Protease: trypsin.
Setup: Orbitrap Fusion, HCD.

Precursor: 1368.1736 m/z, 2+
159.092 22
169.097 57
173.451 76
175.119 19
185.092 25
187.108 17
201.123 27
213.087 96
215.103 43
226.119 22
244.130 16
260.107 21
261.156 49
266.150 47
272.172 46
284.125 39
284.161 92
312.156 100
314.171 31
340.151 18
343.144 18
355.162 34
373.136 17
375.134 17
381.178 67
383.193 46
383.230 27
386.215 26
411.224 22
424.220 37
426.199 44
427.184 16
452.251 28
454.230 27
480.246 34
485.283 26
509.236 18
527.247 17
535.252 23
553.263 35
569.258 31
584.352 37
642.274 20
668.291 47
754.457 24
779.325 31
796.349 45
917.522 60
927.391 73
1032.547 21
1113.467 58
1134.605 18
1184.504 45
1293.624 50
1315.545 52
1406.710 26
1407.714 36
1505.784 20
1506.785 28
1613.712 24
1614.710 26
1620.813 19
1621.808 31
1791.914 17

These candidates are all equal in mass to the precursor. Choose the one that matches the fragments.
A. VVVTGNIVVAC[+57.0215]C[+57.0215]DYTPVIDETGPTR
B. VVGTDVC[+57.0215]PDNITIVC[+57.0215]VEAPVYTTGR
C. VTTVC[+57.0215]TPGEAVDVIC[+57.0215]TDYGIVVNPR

Candidate C. Totals of matched b and y ions: 1 for A, 1 for B and 13 for C.

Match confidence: almost certain
Interpreted peaks: y1 175.119; b2 201.123; y2 272.172; int(PGE) 284.125; b3-H2O 284.161; int(PGEA) 355.162; b4-H2O 383.230; y3 386.215; int(PGEAV) 454.230; y4 485.283; int(PGEAVD) 569.258; y5 584.352; y7 754.457; y8 917.522; y9 1032.547; y11 1293.624; y12 1406.710; y12 iso1 1407.714; y13 1505.784; y13 iso1 1506.785; y14 1620.813; y14 iso1 1621.808
Probably co-isolated: VDVPAPDVNTNGQIMAWMQDEYNK (2+, m/z 1368.13): b2 215.103; y2 261.156; b3 314.171; b4 411.224; y3 424.220; y4 553.263; y5 668.291; y6 796.349; y7 927.391; y8 1113.467; y9 1184.504; y10 1315.545; y13 1613.712